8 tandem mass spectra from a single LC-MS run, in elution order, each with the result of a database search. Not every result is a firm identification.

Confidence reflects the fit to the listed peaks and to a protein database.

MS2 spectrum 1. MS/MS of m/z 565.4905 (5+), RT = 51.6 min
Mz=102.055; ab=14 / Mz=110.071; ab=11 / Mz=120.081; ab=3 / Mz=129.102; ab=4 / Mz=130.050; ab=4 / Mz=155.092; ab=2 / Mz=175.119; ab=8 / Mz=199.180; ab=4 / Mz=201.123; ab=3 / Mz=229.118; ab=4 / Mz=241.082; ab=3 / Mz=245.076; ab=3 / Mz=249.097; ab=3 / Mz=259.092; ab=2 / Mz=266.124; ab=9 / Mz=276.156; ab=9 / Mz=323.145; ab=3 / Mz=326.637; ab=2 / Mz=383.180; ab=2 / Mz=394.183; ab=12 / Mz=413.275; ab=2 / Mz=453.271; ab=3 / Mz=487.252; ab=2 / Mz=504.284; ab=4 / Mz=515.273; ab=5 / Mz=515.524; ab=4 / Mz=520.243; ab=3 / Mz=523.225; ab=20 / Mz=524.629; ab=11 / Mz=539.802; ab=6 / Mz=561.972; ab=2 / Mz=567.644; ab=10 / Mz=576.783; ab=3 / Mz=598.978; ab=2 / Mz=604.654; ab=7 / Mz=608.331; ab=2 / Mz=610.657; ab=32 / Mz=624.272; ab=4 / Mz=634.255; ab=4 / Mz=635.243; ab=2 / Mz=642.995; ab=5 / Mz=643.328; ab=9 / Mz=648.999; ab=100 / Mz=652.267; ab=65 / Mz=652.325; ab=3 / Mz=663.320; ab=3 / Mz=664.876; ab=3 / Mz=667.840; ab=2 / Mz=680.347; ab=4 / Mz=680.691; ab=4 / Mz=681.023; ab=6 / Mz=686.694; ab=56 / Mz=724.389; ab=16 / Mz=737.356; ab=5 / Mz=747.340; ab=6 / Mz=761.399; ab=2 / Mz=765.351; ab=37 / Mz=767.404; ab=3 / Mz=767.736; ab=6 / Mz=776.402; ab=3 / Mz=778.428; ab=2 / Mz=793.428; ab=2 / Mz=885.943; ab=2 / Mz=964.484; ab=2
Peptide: HQGAEELLDEESRIHATLLEYGRR isolated at M+1, 99%
PTMs: none | Matched intensity: 85% | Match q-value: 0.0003 | Protein match: Coiled-coil domain-containing protein 93 (CCDC93, Q567U6) | Residues whose order the peaks leave open: H1-Q2, S12-R13, T17-L18, Y21-R23
Assignments: 175.119 -> y1, 276.156 -> y4++, 680.347 -> y5, 793.428 -> y6, 504.284 -> y8++, 539.802 -> y9++, 608.331 -> y10++, 664.876 -> y11++, 524.629 -> y13+++, 567.644 -> y14+++, 610.657 -> y15+++, 648.999 -> y16+++, 686.694 -> y17+++, 724.389 -> y18+++, 767.404 -> y19+++, 266.124 -> b2, 323.145 -> b3, 394.183 -> b4, 523.225 -> b5, 652.267 -> b6, 326.637 -> b6++, 765.351 -> b7, 383.180 -> b7++, 663.320 -> y5-NH3, 776.402 -> y6-NH3, 964.484 -> y16-NH3++, 249.097 -> b2-NH3, 634.255 -> b6-H2O, 635.243 -> b6-NH3, 747.340 -> b7-H2O, 624.272 -> a6, 737.356 -> a7, 201.123 -> internal LD-CO, 229.118 -> internal LD, 241.082 -> internal EE-H2O, 245.076 -> internal DE, 259.092 -> internal EE, 102.055 -> immonium E, 110.071 -> immonium H, 767.736 -> y19+++ 13C

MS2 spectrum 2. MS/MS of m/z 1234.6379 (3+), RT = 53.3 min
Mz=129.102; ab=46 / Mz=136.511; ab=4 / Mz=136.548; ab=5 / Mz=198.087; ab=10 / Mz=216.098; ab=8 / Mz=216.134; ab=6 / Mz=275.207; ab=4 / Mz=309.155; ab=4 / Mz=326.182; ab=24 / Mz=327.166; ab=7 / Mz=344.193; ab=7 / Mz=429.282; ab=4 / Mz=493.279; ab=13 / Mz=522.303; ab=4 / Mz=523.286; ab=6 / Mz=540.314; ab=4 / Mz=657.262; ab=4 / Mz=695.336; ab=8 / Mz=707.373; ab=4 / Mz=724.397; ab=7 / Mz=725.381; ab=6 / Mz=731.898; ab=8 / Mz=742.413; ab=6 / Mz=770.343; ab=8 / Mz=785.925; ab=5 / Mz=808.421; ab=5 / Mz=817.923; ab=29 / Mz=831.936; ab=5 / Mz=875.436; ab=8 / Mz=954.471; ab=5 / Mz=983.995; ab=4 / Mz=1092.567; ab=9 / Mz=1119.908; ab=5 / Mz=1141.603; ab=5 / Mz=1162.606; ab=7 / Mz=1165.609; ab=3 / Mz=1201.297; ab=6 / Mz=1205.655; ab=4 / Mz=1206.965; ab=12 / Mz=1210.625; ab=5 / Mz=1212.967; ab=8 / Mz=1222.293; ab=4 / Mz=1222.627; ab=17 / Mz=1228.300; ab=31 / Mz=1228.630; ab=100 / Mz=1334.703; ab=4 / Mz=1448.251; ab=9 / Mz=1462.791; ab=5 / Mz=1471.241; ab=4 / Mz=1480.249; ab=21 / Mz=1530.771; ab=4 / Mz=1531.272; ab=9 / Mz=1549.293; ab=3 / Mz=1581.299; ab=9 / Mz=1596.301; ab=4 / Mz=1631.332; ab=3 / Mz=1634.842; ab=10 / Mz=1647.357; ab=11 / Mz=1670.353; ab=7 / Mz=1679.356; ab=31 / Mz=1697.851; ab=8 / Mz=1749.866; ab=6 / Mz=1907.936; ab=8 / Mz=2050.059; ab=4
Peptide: QSKPVTTPEEIAQVATISAN(deam)GDKEIGNIISDAM(ox)KK isolated at M+1, 90%
PTMs: deamidation on N20 and oxidation on M33 | Matched intensity: 86% | Protein match: 60 kDa heat shock protein, mitochondrial (HSPD1, P10809) | Residues whose order the peaks leave open: Q1-S2, P4-V5, P8-I11, A12-I17, S18-A19, G21-D22, G26-I28, S30-D31, A32-M33
Assignments: 275.207 -> y2, 493.279 -> y4, 695.336 -> y6, 808.421 -> y7, 1092.567 -> y10, 1205.655 -> y11, 1334.703 -> y12, 1462.791 -> y13, 731.898 -> y13++, 1634.842 -> y15, 817.923 -> y15++, 1749.866 -> y16, 875.436 -> y16++, 1907.936 -> y18, 954.471 -> y18++, 1480.249 -> y28++, 1530.771 -> y29++, 1581.299 -> y30++, 1679.356 -> y32++, 1119.908 -> y32+++, 1162.606 -> y33+++, 216.098 -> b2, 344.193 -> b3, 540.314 -> b5, 742.413 -> b7, 1210.625 -> b11, 129.102 -> y1-H2O, 429.282 -> y4-CH4SO, 785.925 -> y15-CH4SO++, 1448.251 -> y28-CH4SO++, 1471.241 -> y28-H2O++, 1549.293 -> y30-CH4SO++, 1647.357 -> y32-CH4SO++, 1670.353 -> y32-H2O++, 198.087 -> b2-H2O, 326.182 -> b3-H2O, 327.166 -> b3-NH3, 522.303 -> b5-H2O, 523.286 -> b5-NH3, 724.397 -> b7-H2O, 725.381 -> b7-NH3, 831.936 -> b16-H2O++, 1596.301 -> b31-NH3++, 1631.332 -> b32-H2O++, 1212.967 -> prec-CH4SO+++, 1228.300 -> prec-H2O+++, 1228.630 -> prec-NH3+++, 216.134 -> internal SK, 1531.272 -> y29++ 13C

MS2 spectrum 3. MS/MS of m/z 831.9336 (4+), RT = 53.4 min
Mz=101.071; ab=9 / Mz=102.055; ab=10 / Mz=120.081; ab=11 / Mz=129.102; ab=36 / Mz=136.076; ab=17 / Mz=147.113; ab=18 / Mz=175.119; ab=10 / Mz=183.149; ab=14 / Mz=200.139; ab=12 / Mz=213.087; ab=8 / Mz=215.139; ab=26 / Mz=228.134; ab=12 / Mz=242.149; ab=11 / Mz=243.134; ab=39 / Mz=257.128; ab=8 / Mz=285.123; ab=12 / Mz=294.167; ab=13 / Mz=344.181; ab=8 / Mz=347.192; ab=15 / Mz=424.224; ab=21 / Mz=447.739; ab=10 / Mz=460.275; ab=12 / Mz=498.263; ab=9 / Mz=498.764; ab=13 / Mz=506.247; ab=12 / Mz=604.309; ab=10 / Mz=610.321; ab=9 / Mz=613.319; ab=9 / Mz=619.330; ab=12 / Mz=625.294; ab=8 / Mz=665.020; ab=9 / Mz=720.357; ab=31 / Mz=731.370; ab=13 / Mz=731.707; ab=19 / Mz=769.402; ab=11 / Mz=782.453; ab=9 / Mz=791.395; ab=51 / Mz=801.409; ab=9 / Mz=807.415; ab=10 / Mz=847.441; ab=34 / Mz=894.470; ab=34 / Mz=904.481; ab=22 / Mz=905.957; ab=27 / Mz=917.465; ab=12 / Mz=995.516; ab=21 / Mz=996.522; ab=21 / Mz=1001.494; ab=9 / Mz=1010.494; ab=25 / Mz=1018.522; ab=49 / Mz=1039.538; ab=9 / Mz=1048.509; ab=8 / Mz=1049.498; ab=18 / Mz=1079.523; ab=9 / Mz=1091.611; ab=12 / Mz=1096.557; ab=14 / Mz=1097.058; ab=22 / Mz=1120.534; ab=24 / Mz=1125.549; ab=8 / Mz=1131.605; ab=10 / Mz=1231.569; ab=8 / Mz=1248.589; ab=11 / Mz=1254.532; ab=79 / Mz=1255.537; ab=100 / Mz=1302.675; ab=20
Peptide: HRPDLIDYSKLNKDDPIGNINLAMEIAEK isolated at M+2, 99%
PTMs: none | Matched intensity: 44% | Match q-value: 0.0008 | Protein match: Alpha-actinin-2 (ACTN2, P35609) | Residues whose order the peaks leave open: H1-R2, P3-D4, I6-D7, Y8-K10, L11-D15, P16-I17, M24-E25, A27-E28
Assignments: 147.113 -> y1, 347.192 -> y3, 460.275 -> y4, 720.357 -> y6, 791.395 -> y7, 904.481 -> y8, 1018.522 -> y9, 1131.605 -> y10, 1302.675 -> y12, 294.167 -> b2, 506.247 -> b4, 619.330 -> b5, 847.441 -> b7, 424.224 -> b7++, 613.319 -> b10++, 905.957 -> b15++, 604.309 -> b15+++, 1039.538 -> b18++, 1096.557 -> b19++, 731.370 -> b19+++, 129.102 -> y1-H2O, 1001.494 -> y9-NH3, 1079.523 -> b9-H2O, 102.055 -> immonium E, 136.076 -> immonium Y, 731.707 -> b19+++ 13C, 1097.058 -> b19++ 13C

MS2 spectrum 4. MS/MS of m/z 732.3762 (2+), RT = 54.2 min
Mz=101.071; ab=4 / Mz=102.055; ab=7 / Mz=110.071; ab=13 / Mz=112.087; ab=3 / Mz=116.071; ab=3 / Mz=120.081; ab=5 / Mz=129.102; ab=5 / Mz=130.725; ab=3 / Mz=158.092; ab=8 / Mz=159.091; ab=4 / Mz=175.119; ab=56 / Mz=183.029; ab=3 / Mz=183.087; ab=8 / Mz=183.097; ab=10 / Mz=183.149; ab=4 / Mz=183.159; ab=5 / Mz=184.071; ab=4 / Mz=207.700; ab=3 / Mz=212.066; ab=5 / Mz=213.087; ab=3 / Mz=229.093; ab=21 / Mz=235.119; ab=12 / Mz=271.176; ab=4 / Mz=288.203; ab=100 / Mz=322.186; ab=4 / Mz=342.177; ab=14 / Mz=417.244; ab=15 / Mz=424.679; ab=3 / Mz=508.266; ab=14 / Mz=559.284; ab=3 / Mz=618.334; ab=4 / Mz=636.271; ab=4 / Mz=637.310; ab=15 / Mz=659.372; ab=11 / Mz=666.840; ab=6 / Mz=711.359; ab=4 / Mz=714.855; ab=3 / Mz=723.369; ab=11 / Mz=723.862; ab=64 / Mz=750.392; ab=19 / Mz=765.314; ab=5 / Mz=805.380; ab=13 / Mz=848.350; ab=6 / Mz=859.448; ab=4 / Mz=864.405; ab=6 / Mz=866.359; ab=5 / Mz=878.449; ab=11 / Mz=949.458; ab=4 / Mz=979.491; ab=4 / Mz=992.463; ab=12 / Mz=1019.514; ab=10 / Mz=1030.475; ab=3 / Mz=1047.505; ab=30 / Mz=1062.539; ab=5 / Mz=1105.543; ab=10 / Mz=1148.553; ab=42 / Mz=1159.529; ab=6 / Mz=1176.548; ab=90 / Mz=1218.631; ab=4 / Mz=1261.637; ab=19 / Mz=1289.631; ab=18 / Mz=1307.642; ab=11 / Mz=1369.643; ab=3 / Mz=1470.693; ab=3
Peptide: NNLLQAELEELR with a sodium ion in place of a proton (+21.982 Da) (unlocalised), 90%
Assignments: 175.119 -> y1, 288.203 -> y2, 417.244 -> y3, 659.372 -> y5, 618.334 -> y10++, 229.093 -> b2, 342.177 -> b3, 805.380 -> b7, 1047.505 -> b9, 1176.548 -> b10, 1289.631 -> b11, 158.092 -> y1-NH3, 271.176 -> y2-NH3, 864.405 -> y7-NH3, 992.463 -> y8-NH3, 1105.543 -> y9-NH3, 1218.631 -> y10-NH3, 666.840 -> y11-NH3++, 212.066 -> b2-NH3, 1030.475 -> b9-NH3, 1159.529 -> b10-NH3, 1019.514 -> a9, 1148.553 -> a10, 1261.637 -> a11, 723.369 -> prec-H2O++, 723.862 -> prec-NH3++, 101.071 -> immonium Q, 102.055 -> immonium E, 112.087 -> immonium R-NH3

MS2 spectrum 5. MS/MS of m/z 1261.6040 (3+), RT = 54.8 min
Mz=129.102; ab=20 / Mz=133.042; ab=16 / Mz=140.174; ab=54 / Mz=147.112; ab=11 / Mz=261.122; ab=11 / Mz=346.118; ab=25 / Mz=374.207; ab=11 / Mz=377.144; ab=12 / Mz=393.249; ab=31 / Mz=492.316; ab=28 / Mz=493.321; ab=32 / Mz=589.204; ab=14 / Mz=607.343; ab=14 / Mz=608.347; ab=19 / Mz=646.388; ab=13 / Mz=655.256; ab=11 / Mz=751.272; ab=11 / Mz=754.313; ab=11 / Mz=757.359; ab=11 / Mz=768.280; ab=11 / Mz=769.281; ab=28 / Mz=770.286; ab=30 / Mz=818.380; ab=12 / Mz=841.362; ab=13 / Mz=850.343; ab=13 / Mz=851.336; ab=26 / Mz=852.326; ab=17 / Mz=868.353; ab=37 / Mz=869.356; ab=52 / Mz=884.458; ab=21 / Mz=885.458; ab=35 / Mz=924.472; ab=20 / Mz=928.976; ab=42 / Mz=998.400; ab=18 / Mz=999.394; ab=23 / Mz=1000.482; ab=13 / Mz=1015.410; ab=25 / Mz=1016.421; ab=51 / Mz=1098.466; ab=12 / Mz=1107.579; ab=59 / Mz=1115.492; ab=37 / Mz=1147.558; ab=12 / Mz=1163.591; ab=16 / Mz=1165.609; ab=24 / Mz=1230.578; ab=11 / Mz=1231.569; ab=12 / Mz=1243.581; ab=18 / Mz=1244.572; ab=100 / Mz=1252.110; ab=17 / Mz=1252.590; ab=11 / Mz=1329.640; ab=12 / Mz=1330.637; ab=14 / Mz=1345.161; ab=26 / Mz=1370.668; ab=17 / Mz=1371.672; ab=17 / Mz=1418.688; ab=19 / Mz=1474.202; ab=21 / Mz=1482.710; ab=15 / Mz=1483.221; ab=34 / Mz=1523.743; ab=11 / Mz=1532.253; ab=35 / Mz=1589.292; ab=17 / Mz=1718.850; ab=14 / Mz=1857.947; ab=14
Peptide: ANC(cam)PYIVQFGSTDDPFLPWKEQQEVADRLETK isolated at M+1, 80%; alternatively ANC(cam)PYIVQ(deam)FGSTDDPFLPWKEQQEVADRLETK, 5%
A deamidated peptide is hard to tell from a heavier isotope of the unmodified one.
Protein match: Serine hydrolase RBBP9 (RBBP9, O75884)
Assignments for the first candidate: 147.112 -> y1, 646.388 -> y5, 928.976 -> y15++, 1107.579 -> y18++, 1345.161 -> y23++, 1418.688 -> y24++, 1482.710 -> y25++, 1532.253 -> y26++, 1718.850 -> y29++, 346.118 -> b3, 818.380 -> b7, 129.102 -> y1-H2O, 1474.202 -> y25-NH3++, 1523.743 -> y26-NH3++, 589.204 -> b5-NH3, 374.207 -> internal PYI, 133.042 -> immonium C(cam), 1483.221 -> y25++ 13C

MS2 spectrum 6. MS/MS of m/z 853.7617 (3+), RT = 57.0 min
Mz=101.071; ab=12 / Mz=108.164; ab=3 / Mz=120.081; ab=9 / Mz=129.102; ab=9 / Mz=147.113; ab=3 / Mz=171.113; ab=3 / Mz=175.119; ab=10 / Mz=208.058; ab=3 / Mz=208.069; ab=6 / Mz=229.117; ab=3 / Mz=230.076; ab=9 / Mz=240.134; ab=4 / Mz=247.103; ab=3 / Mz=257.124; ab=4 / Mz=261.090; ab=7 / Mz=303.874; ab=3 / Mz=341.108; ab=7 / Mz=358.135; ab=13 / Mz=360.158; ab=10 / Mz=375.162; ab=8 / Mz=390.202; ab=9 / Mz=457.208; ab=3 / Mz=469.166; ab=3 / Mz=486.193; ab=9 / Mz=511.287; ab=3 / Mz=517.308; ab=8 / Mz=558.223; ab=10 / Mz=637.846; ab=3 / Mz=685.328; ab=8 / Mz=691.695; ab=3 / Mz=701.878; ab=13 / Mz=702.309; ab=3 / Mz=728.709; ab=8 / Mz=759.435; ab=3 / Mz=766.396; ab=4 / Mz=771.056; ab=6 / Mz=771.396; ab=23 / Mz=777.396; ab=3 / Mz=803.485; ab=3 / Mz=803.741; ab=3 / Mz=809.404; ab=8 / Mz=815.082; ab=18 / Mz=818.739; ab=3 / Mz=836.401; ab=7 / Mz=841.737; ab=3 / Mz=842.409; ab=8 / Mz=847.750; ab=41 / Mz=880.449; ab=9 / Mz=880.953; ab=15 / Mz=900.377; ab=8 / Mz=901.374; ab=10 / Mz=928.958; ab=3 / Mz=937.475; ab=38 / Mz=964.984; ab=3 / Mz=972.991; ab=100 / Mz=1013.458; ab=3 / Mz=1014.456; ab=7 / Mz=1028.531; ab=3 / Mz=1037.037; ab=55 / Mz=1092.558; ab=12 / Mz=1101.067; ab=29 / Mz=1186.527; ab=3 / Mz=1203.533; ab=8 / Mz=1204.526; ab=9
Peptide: DNQQKANEVEQMIRDLEASIAR isolated at M+1, 99%
PTMs: none | Matched intensity: 66% | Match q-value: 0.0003 | Protein match: Cytoplasmic dynein 1 heavy chain 1 (DYNC1H1, Q14204) | Residues whose order the peaks leave open: E8-V9, M12-D15, L16-E17, A18-A21
Assignments: 175.119 -> y1, 517.308 -> y5, 759.435 -> y7, 637.846 -> y11++, 701.878 -> y12++, 766.396 -> y13++, 880.449 -> y15++, 937.475 -> y16++, 972.991 -> y17++, 1037.037 -> y18++, 1101.067 -> y19++, 815.082 -> y21+++, 230.076 -> b2, 358.135 -> b3, 486.193 -> b4, 685.328 -> b6, 928.958 -> y16-NH3++, 1028.531 -> y18-NH3++, 1092.558 -> y19-NH3++, 341.108 -> b3-NH3, 469.166 -> b4-NH3, 847.750 -> prec-NH3+++, 229.117 -> internal EV, 257.124 -> internal QQ, 101.071 -> immonium Q, 880.953 -> y15++ 13C

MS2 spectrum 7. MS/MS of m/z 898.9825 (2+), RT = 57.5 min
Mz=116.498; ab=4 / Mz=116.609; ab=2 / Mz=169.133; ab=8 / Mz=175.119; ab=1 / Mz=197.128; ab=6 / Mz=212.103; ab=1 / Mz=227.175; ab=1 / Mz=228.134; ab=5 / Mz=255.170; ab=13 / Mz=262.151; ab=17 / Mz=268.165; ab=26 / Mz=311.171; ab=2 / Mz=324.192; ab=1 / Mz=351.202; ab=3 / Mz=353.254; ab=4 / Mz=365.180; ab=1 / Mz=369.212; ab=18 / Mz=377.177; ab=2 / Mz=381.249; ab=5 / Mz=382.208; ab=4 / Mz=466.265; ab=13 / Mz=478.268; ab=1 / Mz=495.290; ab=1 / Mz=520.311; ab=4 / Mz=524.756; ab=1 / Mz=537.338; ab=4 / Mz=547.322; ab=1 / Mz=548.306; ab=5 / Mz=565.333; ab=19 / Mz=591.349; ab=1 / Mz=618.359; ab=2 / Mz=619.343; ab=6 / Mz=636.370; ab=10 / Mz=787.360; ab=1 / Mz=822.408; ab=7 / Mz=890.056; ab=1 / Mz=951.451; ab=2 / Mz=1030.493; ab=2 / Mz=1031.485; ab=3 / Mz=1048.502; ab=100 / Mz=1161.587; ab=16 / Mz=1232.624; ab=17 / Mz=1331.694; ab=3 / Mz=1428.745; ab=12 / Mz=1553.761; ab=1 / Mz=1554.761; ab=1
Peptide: (fo)-ILNPVAIPEGQFIDSR, 60%
Assignments: 175.119 -> y1, 262.151 -> y2, 377.177 -> y3, 822.408 -> y7, 951.451 -> y8, 1048.502 -> y9, 524.756 -> y9++, 1161.587 -> y10, 1232.624 -> y11, 1331.694 -> y12, 1428.745 -> y13, 255.170 -> b2, 369.212 -> b3, 466.265 -> b4, 565.333 -> b5, 636.370 -> b6, 1030.493 -> y9-H2O, 1031.485 -> y9-NH3, 351.202 -> b3-H2O, 547.322 -> b5-H2O, 548.306 -> b5-NH3, 618.359 -> b6-H2O, 619.343 -> b6-NH3, 227.175 -> a2, 537.338 -> a5, 169.133 -> internal PV-CO, 197.128 -> internal PV, 212.103 -> internal NP, 228.134 -> internal LN, 268.165 -> internal PVA, 311.171 -> internal NPV, 381.249 -> internal PVAI, 382.208 -> internal NPVA

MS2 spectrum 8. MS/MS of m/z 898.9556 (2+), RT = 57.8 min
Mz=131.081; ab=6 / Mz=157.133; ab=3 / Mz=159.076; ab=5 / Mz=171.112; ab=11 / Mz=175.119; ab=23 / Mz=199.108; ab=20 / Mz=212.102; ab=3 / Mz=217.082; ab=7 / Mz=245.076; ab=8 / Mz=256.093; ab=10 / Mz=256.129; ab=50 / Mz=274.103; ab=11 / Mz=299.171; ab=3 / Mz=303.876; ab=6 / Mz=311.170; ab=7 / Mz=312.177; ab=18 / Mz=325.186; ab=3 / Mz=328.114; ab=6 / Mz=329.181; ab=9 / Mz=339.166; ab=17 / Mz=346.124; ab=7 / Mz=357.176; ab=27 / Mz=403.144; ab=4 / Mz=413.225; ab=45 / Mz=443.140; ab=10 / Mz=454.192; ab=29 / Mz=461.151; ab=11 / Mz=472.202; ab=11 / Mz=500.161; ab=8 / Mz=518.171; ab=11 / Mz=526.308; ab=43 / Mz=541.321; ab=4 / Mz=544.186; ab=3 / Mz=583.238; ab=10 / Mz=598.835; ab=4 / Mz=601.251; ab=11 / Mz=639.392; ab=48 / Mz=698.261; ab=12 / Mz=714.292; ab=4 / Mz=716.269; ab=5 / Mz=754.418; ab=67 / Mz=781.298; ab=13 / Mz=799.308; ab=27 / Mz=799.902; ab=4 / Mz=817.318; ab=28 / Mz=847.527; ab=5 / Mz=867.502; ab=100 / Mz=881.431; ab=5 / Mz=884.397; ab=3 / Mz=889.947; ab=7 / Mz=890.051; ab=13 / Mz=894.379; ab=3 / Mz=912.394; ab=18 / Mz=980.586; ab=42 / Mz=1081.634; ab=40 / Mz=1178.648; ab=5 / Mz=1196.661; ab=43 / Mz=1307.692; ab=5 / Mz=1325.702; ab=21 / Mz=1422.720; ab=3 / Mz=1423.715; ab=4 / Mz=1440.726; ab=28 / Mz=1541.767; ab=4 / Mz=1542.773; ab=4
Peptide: (fo)-GLGTDEDTIIDIITHR, 90%
PTMs: formylation on the N-terminus | Matched intensity: 90% | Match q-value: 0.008 | Protein match: Annexin A6 (ANXA6, P08133) | Residues whose order the peaks leave open: G1-L2
Assignments: 175.119 -> y1, 312.177 -> y2, 413.225 -> y3, 526.308 -> y4, 639.392 -> y5, 754.418 -> y6, 867.502 -> y7, 980.586 -> y8, 1081.634 -> y9, 541.321 -> y9++, 1196.661 -> y10, 598.835 -> y10++, 1325.702 -> y11, 1440.726 -> y12, 1541.767 -> y13, 799.902 -> y14++, 199.108 -> b2, 256.129 -> b3, 357.176 -> b4, 472.202 -> b5, 601.251 -> b6, 716.269 -> b7, 817.318 -> b8, 1178.648 -> y10-H2O, 1307.692 -> y11-H2O, 1422.720 -> y12-H2O, 1423.715 -> y12-NH3, 339.166 -> b4-H2O, 454.192 -> b5-H2O, 583.238 -> b6-H2O, 698.261 -> b7-H2O, 799.308 -> b8-H2O, 912.394 -> b9-H2O, 171.112 -> a2, 329.181 -> a4, 889.947 -> prec-H2O++, 131.081 -> internal GT-CO, 159.076 -> internal GT, 217.082 -> internal TD, 245.076 -> internal DE, 256.093 -> internal GTD-H2O, 274.103 -> internal GTD, 328.114 -> internal TDE-H2O, 346.124 -> internal TDE, 403.144 -> internal GTDE, 461.151 -> internal TDED, 1542.773 -> y13 13C

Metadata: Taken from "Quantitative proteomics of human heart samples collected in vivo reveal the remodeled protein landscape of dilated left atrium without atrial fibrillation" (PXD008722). Organism: Homo sapiens. Deep label-free proteomics of cardiac biopsies taken during mitral valve surgery from patients with mitral valve regurgitation and dilated left atrium but no atrial fibrillation, comparing right atrium, left atrium and left ventricle. These runs cover only right atrial biopsies from three individuals, each pre-fractionated into 12 high-pH fractions. The sample: material: right atrium biopsy; clinical group: mitral valve regurgitation; fraction: 1. Protein cleavage by trypsin. Which instrument and fragmentation? Q Exactive and HCD.